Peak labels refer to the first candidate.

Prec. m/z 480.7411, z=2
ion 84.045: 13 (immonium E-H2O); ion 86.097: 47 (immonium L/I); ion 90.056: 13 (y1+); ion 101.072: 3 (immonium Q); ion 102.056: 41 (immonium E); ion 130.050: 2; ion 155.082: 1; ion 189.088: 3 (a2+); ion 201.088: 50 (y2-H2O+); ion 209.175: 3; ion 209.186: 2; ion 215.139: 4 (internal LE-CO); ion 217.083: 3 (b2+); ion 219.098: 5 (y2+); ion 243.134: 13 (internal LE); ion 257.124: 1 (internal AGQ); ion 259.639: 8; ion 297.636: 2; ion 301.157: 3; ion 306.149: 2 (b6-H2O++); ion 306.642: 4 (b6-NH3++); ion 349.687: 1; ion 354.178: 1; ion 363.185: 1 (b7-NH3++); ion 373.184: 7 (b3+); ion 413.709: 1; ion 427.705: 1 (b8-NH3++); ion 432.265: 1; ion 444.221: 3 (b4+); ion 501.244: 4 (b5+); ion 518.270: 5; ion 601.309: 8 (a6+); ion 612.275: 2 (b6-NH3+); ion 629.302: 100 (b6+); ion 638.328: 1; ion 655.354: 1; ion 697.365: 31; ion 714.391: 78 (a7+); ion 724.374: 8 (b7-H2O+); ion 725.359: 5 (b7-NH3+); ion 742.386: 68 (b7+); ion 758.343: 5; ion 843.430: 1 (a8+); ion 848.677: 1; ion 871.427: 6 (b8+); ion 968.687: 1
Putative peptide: SERAGQLEA
Probability: 99%
Next best: none close
Calculated monoisotopic mass: 959.4672 Da
Error: +0.4 ppm
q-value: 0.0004
Taxon: Homo sapiens
Precursor neutral mass: 959.468 Da
Order not shown by the fragments: S1-E2

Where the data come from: Material from Homo sapiens was analysed. Tumor homogenized in CHAPS lysis buffer; MHC class I peptides immunoprecipitated with W6/32 antibody beads, dried; nano-LC C18 56-min gradient on Q Exactive HF, data-dependent top-20 MS/MS. Experimental condition: material: ovarian tumor tissue; clinical group: high-grade serous ovarian carcinoma; extract: MHC class I immunoprecipitated peptides (W6/32). The analysis was done without digesting the sample with a protease. For these measurements the instrument was Q Exactive HF.